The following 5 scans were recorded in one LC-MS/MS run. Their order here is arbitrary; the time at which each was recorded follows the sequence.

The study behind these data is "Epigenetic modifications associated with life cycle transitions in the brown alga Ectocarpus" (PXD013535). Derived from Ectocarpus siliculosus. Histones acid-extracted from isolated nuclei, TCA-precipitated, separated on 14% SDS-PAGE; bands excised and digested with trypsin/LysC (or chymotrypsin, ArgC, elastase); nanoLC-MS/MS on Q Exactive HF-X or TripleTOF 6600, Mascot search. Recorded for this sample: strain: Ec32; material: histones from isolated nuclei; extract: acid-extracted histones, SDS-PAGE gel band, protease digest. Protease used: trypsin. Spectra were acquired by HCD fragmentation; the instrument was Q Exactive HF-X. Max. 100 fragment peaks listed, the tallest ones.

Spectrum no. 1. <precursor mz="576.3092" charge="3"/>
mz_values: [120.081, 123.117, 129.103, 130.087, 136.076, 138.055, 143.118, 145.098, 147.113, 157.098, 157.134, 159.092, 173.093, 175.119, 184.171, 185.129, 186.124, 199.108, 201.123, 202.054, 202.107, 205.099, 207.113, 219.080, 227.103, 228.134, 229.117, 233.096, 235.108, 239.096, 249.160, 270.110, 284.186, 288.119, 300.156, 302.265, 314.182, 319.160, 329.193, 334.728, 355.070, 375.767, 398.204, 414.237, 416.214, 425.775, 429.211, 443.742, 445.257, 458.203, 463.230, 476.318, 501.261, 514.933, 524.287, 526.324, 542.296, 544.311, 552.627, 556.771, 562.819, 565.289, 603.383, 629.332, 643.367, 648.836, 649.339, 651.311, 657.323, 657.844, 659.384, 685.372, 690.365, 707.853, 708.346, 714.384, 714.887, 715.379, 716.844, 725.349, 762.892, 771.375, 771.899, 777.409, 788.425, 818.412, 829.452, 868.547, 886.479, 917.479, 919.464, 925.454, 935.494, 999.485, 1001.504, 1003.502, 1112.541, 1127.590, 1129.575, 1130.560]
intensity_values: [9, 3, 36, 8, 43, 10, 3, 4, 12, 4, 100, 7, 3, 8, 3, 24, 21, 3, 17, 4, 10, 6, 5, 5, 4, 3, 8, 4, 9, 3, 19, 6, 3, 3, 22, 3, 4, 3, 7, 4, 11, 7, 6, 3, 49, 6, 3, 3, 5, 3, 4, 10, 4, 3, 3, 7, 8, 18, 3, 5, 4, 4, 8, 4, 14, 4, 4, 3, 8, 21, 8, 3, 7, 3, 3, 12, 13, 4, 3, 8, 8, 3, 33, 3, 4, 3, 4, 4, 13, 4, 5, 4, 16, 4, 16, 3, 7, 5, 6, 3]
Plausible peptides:
* AIDIGKQN[Deamidated]GWVKPGDK (high, 99%)
Matched peaks: a2 at 157.134, y4 at 416.214, y1-H2O at 129.103, y14++ at 771.899, b2 at 185.129, b3 at 300.156, internal GK at 186.124, y12++ at 657.844, y5 at 544.311, internal ID-CO at 201.123, y9 at 1001.504, y8 at 886.479, y13++ 13C at 714.887, y1 at 147.113, y13++ at 714.384, internal ID at 229.117, y14-H2O++ at 762.892, y1-NH3 at 130.087, W immonium at 159.092, y10-NH3 at 1112.541, internal PGD at 270.110, y4-H2O at 398.204, y10 at 1129.575, y10-NH3++ at 556.771, y11++ at 629.332, y12-H2O++ 13C at 649.339, y10++ at 565.289, y12-H2O++ at 648.836, y7 at 829.452, internal GKQ at 314.182, y9++ at 501.261, internal GKQN[Deamidated] at 429.211, y15+++ at 552.627, internal DIGK at 414.237, y8++ at 443.742, y14+++ at 514.933, y3 at 319.160, internal N[Deamidated]GWV at 458.203
RT: 42.0 min

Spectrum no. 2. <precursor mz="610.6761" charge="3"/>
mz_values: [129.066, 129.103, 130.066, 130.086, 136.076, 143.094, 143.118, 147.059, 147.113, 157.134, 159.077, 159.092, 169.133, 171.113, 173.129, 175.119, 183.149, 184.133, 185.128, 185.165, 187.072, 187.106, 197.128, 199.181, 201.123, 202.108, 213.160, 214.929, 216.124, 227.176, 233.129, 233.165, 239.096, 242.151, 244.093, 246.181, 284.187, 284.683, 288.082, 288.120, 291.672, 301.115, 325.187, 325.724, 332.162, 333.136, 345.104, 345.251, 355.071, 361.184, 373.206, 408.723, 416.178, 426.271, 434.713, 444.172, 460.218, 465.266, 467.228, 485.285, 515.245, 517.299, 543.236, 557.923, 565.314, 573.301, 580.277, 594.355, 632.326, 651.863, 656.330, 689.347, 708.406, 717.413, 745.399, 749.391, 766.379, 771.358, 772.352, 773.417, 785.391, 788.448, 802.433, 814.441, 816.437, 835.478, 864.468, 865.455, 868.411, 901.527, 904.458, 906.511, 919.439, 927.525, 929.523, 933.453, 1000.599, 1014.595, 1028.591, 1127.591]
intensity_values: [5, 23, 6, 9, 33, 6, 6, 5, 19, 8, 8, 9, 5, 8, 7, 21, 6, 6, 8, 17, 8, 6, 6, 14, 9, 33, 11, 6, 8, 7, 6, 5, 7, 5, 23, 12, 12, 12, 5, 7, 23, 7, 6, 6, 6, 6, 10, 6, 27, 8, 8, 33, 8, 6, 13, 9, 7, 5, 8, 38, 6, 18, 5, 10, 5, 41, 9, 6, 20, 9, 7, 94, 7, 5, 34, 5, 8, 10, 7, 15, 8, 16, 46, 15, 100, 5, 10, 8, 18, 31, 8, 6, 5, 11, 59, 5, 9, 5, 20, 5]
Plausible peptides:
* RGTGLPYAIVLGN[Deamidated]GDVVK (high, 99%)
Matched peaks: b8 at 816.437, y7 at 689.347, b9 at 929.523, y8 at 802.433, b5 at 485.285, b7 at 745.399, Y immonium at 136.076, b8++ at 408.723, a9 at 901.527, y1-H2O at 129.103, b6++ at 291.672, y6 at 632.326, b10 at 1028.591, y1 at 147.113, y5 at 517.299, internal IV-CO at 185.165, a8 at 788.448, y2 at 246.181, internal IV at 213.160, internal GN[Deamidated]GD at 345.104, y1-NH3 at 130.086, a10 at 1000.599, internal GT at 159.077, internal GL at 171.113, internal AI at 185.128, b7++ at 373.206, internal AI-CO at 157.134, y3++ at 173.129, y3 at 345.251, internal GL-CO at 143.118, internal PYA at 332.162, b9++ at 465.266, b6-NH3 at 565.314, internal N[Deamidated]GD at 288.082
RT: 70.7 min

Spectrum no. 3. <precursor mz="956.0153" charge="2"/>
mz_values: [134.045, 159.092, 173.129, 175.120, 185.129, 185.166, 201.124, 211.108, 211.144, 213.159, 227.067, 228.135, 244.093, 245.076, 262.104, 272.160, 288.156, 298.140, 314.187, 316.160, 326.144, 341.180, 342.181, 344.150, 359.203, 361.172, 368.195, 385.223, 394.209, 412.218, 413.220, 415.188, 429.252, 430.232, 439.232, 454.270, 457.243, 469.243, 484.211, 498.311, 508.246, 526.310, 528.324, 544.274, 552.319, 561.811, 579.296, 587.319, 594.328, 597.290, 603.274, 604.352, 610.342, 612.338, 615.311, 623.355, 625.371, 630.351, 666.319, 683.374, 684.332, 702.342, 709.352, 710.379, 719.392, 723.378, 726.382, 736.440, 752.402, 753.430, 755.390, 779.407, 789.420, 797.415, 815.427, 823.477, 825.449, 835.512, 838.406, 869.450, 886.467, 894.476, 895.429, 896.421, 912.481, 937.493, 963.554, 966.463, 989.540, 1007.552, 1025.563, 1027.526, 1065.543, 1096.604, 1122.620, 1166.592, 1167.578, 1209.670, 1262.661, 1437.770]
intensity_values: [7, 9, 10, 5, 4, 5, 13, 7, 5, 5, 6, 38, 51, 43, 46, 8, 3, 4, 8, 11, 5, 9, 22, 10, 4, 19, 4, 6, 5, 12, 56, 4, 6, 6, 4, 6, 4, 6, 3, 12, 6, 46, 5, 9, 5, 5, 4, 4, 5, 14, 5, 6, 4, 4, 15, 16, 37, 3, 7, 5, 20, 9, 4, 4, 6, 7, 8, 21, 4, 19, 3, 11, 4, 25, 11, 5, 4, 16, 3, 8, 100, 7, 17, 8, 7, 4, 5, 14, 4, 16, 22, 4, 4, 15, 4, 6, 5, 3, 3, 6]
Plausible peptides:
* SLASAGGASLPLPPFAIVQD (high, 99%)
Matched peaks: y8 at 886.467, internal PPFA at 413.220, y2-H2O at 244.093, y2 at 262.104, y2-NH3 at 245.076, internal VQ at 228.135, internal PPFAIV at 625.371, b10-H2O at 797.415, b12 at 1025.563, internal PPF at 342.181, b9-H2O at 684.332, y3 at 361.172, internal PLPPFA at 623.355, b12-H2O at 1007.552, b8 at 615.311, y10 at 1096.604, b2 at 201.124, b5-H2O at 412.218, b10 at 815.427, a2 at 173.129, b9 at 702.342, b7 at 544.274, b4-H2O at 341.180, b3 at 272.160, y8-NH3 at 869.450, y1 at 134.045, b11-H2O at 894.476, b11 at 912.481, b5 at 430.232, b16 at 1437.770, b6-H2O at 469.243, internal PFAI at 429.252, internal IV at 213.159, internal PLPPF at 552.319, internal IV-CO at 185.166, internal LP at 211.144, internal LA at 185.129, b13 at 1122.620, y7 at 789.420, a8 at 587.319
RT: 105.9 min

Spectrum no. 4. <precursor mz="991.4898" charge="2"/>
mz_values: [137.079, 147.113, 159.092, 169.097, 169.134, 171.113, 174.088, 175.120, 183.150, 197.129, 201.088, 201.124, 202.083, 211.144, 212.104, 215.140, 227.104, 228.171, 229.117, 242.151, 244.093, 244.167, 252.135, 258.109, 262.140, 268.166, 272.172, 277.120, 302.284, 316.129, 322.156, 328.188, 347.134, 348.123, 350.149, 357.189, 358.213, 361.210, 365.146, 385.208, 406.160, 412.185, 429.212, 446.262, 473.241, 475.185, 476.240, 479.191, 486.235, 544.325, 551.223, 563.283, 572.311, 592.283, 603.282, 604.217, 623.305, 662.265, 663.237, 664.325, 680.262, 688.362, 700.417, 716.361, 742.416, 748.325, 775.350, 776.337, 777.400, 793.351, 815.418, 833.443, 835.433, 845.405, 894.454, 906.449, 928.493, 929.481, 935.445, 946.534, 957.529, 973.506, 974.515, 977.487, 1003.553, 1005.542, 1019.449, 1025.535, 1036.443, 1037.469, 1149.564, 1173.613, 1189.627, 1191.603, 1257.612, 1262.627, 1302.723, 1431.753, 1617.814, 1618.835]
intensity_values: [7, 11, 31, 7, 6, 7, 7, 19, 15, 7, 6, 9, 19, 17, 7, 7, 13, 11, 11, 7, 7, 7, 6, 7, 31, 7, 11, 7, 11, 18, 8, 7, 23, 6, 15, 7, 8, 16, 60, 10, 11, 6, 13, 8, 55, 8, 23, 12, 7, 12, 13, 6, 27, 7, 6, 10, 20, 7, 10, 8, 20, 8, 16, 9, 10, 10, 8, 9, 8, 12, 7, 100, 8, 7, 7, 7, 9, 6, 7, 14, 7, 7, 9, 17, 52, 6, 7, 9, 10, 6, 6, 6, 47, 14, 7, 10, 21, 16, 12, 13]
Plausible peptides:
* NSYWELWGLPLFDVKD (high, 99%)
Matched peaks: y7 at 833.443, b3 at 365.146, internal PLFD at 473.241, y9 at 1003.553, y10 at 1189.627, y2 at 262.140, W immonium at 159.092, internal PLFDV at 572.311, y4 at 476.240, b3-H2O at 347.134, y11 at 1302.723, b5 at 680.262, y5 at 623.305, b2 at 202.083, internal WE at 316.129, internal LP at 211.144, y3 at 361.210, y12 at 1431.753, internal LP-CO at 183.150, internal YW at 350.149, y8 at 946.534, b4 at 551.223, internal WEL at 429.212, b6 at 793.351, y13 at 1617.814, internal YWE at 479.191, internal VK at 228.171, b5-NH3 at 663.237, b8 at 1036.443, b6-NH3 at 776.337, internal YW-CO at 322.156, b6-H2O at 775.350, internal PLF at 358.213, b5-H2O at 662.265, a2 at 174.088, internal GL at 171.113, internal GLP at 268.166, y7-H2O at 815.418, internal ELWG at 486.235, b3-NH3 at 348.123, y8-NH3 at 929.481
RT: 106.0 min

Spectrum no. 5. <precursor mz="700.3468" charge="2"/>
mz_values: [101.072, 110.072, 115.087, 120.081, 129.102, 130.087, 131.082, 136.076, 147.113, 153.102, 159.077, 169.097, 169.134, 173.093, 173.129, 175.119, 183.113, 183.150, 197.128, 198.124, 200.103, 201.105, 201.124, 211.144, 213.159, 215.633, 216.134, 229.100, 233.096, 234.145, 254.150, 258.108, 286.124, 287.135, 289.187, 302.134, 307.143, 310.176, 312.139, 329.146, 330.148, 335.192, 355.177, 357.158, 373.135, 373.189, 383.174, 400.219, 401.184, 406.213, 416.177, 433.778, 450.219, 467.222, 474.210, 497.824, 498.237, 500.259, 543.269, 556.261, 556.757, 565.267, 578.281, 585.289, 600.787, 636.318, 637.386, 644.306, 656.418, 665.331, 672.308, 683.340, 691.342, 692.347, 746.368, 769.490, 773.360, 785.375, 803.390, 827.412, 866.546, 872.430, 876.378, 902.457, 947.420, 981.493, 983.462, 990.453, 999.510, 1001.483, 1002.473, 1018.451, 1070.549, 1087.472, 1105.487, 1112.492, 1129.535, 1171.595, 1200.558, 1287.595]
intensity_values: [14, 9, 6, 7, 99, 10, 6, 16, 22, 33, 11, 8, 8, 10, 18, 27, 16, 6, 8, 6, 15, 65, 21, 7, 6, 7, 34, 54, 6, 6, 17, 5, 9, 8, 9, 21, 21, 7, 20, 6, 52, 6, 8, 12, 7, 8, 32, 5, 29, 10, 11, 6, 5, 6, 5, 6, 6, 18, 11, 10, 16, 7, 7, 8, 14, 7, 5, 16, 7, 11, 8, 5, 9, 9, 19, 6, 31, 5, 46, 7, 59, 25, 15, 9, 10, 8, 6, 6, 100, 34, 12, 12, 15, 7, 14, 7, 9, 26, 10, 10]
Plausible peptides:
* PMTAPVGPAQDTSK (high, 99%)
Matched peaks: y10 at 999.510, y1-H2O at 129.102, a2 at 201.105, b2 at 229.100, b3 at 330.148, y8 at 803.390, y2-H2O at 216.134, b4-H2O at 383.174, b4 at 401.184, y12 at 1171.595, y1 at 147.113, b3-H2O at 312.139, y7 at 746.368, y10++ at 500.259, internal PVG at 254.150, y11 at 1070.549, Q immonium at 101.072, internal AQDT at 416.177, y1-NH3 at 130.087, y9 at 902.457, p-H2O++ at 691.342, y10-H2O at 981.493, a4 at 373.189, y5 at 578.281, b7-H2O at 636.318, y2 at 234.145, y3 at 335.192, b5 at 498.237, y4 at 450.219, y8-H2O at 785.375
RT: 36.7 min